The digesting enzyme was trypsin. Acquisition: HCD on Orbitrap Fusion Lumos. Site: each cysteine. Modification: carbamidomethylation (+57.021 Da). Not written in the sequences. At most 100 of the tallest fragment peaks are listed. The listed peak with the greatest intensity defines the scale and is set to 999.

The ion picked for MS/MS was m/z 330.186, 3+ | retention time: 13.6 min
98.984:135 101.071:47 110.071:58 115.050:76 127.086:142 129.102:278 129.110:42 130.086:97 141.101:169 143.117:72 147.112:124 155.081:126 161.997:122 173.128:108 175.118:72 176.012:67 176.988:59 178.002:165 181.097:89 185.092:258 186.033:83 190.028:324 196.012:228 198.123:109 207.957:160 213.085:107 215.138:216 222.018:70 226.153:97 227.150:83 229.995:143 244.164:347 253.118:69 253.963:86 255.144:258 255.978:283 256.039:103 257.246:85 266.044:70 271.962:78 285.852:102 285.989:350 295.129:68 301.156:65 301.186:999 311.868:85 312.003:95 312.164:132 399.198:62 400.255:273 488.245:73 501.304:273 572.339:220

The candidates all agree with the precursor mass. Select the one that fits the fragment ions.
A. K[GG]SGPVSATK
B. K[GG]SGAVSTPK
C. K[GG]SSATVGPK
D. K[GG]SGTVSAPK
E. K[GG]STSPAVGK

C

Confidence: very high
Assigned peaks:
  129.102 y_1-H2O+
  130.086 y_1-NH3+
  147.112 y_1+
  226.153 y_2-H2O+
  244.164 y_2+
  301.186 y_3+
  312.164 b_2-H2O+
  399.198 b_3-H2O+
  400.255 y_4+
  488.245 b_4+
  501.304 y_5+
  572.339 y_6+